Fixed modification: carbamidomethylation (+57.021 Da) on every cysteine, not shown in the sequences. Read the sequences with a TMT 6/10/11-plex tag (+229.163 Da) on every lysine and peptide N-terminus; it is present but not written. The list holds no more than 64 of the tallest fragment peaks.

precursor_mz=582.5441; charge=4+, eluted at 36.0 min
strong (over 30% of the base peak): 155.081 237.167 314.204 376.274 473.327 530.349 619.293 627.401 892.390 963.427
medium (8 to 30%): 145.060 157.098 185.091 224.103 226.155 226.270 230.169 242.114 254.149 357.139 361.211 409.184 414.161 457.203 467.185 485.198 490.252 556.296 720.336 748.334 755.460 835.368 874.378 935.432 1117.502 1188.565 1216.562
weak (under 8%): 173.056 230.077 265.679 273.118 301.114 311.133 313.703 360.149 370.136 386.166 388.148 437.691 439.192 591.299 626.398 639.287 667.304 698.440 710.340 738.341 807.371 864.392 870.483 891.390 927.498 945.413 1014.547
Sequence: MEEESGAPGVPSGN(deam)GAPGPK [firm]
Precursor mass error: -1.9 ppm; Share of listed intensity explained: 87%; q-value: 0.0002; Protein's organism: Homo sapiens; Precursor neutral mass: 2326.147 Da; Residues the ladder does not order: P8-G9, S12-G13
Peaks accounted for:
376.274	y(1)
473.327	y(2)
237.167	y(2)(2+)
530.349	y(3)
265.679	y(3)(2+)
627.401	y(4)
314.204	y(4)(2+)
698.440	y(5)
755.460	y(6)
870.483	y(7)
1014.547	y(9)
556.296	y(10)(2+)
361.211	b(1)
490.252	b(2)
619.293	b(3)
748.334	b(4)
835.368	b(5)
892.390	b(6)
963.427	b(7)
1117.502	b(9)
1216.562	b(10)
874.378	b(6)-H2O
945.413	b(7)-H2O
591.299	a(3)
807.371	a(5)
864.392	a(6)
935.432	a(7)
145.060	int. SG
155.081	int. PG
157.098	int. GV
173.056	int. GN(deam)
185.091	int. PS
224.103	int. PSG-H2O
230.077	int. GN(deam)G
242.114	int. PSG
254.149	int. PGV
301.114	int. GN(deam)GA
357.139	int. PSGN(deam)
414.161	int. PSGN(deam)G
485.198	int. PSGN(deam)GA
230.169	whole tag

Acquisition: Sampled organism(s): Homo sapiens. Recorded for this sample: strain: SaOS-2; material: osteosarcoma cells; tmt mix: MST4 overexpression and empty vector control, three replicates each. enzyme=trypsin. Fragmentation was carried out by HCD, with Orbitrap Fusion as the instrument.